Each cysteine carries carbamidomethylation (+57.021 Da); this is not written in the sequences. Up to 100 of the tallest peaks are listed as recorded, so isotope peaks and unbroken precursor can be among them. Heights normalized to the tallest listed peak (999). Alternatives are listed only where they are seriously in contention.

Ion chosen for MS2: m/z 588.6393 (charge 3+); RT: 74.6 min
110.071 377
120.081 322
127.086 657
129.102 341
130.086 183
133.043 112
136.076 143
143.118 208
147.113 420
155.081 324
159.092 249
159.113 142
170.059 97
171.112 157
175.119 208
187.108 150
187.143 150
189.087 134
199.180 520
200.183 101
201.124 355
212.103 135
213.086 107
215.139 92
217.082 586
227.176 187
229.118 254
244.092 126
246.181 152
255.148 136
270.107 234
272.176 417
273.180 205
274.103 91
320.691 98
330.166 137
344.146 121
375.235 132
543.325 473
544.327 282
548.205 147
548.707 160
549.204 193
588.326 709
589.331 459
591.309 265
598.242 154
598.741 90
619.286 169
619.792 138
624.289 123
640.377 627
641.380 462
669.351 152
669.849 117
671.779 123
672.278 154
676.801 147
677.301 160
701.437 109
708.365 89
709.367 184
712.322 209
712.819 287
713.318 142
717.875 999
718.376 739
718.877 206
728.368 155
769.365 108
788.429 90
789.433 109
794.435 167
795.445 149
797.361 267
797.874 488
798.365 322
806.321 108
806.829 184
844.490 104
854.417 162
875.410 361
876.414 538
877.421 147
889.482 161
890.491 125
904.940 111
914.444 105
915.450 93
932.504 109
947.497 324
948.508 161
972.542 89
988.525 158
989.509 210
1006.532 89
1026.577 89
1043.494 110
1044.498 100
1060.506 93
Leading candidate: TDLPGGNHQQLLDSIR
Estimated probability: 99%
Mods: none; Bond coverage: 7 of 15; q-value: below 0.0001; Residues whose order the peaks leave open: T1-D2, G5-H8, Q10-D13, S14-I15
Peak assignments: 717.88 y13++, 718.38 y13++ isotope, 217.08 b2, 110.07 imm(H), 175.12 y1, 718.88 y13++ 2nd isotope, 709.37 y13-NH3++, 669.35 y12++, 330.17 b3, 189.09 a2, 375.24 y3, 669.85 y12++ isotope, 844.49 y7, 972.54 y8
Looks chimeric with: GPGTDLTIGLADGHEWHGGASTAK (4+), giving 147.11 y1, 155.08 b2, 212.10 b3, 591.31 y7, 728.37 y8, 914.44 y9, 1043.49 y10

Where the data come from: Proteolytic enzyme: trypsin. Measured on Orbitrap Exploris 480 (HCD).